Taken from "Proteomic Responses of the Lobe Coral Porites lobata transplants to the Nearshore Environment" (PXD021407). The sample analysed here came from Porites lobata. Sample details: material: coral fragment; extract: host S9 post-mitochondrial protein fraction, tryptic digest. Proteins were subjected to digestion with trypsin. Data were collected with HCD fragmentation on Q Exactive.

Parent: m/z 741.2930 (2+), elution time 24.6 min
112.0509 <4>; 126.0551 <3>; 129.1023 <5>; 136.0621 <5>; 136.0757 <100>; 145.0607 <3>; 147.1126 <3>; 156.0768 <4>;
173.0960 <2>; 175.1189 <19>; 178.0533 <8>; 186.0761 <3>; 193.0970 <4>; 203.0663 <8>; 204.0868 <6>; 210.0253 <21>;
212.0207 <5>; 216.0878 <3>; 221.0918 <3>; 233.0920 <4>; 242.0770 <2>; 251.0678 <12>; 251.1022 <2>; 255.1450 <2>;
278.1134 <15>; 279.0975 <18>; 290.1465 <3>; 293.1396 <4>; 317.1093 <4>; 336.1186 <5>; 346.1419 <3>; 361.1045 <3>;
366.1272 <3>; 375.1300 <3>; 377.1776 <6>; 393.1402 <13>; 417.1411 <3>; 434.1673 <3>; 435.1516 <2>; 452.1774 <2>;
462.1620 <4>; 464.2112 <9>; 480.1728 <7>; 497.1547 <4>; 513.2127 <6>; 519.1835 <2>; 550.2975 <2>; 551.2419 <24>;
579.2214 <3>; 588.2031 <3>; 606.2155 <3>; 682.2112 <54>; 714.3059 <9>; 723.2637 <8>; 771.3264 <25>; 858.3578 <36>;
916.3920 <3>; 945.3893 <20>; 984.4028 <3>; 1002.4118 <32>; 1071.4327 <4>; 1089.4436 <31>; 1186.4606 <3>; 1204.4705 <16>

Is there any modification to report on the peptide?
No reportable modification.

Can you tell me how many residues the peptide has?
Length: 15 residues.

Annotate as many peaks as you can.
175.1189	y1
290.1465	y2
377.1776	y3
464.2112	y4
551.2419	y5
714.3059	y6
771.3264	y7
858.3578	y8
945.3893	y9
1002.4118	y10
1089.4436	y11
1204.4705	y12
278.1134	b3
393.1402	b4
480.1728	b5
984.4028	y10-H2O
1071.4327	y11-H2O
1186.4606	y12-H2O
375.1300	b4-H2O
462.1620	b5-H2O
519.1835	b6-H2O
606.2155	b7-H2O
452.1774	a5
145.0607	internal-SG
193.0970	internal-GY-CO
203.0663	internal-DS
221.0918	internal-GY
233.0920	internal-YS-H2O
251.1022	internal-YS
279.0975	internal-YD
336.1186	internal-GYD
366.1272	internal-YDS
136.0757	imm Y

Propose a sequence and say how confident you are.
GGYDSGSSGYSSSDR
Match confidence: 99%

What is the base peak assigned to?
Identity of m/z 136.0757: imm Y - the immonium ion of tyrosine.

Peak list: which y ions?
y1, y2, y3, y4, y5, y6, y7, y8, y9, y10, y11 and y12.

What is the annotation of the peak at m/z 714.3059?
It is y6 at m/z 714.3059: the last 6 residues (YSSSDR), charge 1+.